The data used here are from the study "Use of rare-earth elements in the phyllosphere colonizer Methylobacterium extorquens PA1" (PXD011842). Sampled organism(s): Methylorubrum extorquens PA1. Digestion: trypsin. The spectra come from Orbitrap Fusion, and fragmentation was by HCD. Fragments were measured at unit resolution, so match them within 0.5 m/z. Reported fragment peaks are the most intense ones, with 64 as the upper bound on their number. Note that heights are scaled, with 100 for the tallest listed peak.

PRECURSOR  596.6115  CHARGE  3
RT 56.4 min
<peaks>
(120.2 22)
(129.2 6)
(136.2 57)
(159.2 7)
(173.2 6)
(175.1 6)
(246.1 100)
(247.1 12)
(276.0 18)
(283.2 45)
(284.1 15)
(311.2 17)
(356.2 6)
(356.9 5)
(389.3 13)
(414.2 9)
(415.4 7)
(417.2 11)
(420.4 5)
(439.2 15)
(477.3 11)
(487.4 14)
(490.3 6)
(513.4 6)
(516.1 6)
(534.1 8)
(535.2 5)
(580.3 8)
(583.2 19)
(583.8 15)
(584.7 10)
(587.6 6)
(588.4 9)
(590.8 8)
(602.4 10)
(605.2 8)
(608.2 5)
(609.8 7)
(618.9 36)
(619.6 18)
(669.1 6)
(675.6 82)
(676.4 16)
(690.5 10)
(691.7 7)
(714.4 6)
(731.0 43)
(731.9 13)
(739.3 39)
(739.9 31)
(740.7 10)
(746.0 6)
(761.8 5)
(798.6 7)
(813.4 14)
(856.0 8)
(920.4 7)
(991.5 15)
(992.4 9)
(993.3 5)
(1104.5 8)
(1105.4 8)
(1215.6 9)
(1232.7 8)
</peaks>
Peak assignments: {"y2": 246.1, "y11^2+": 675.6, "immonium Y": 136.2, "a2": 283.2, "y12^2+": 739.3, "y10^2+": 618.9, "immonium F": 120.2, "y9^2+ or b9-18^2+": 583.2, "b2": 311.2, "b3": 439.2, "y9^3+": 389.3, "p-18^3+": 590.8, "y10-18^2+": 609.8, "y1": 175.1, "y4": 490.3, "b11^2+": 714.4, "y8^3+": 356.9}
Sequence: YFQIAPC[Carbamidomethyl]FRDEDAR, confident
PTMs: carbamidomethylation on C7 | Monoisotopic mass: 1786.8097 Da | Mass error: +1.7 ppm | Backbone bonds with an ion: 9 of 13 | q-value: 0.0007 | Taxon: Methylorubrum extorquens | Precursor neutral mass: 1786.813 Da | Order not fixed by the main ion series: Y1-F2, C7-D10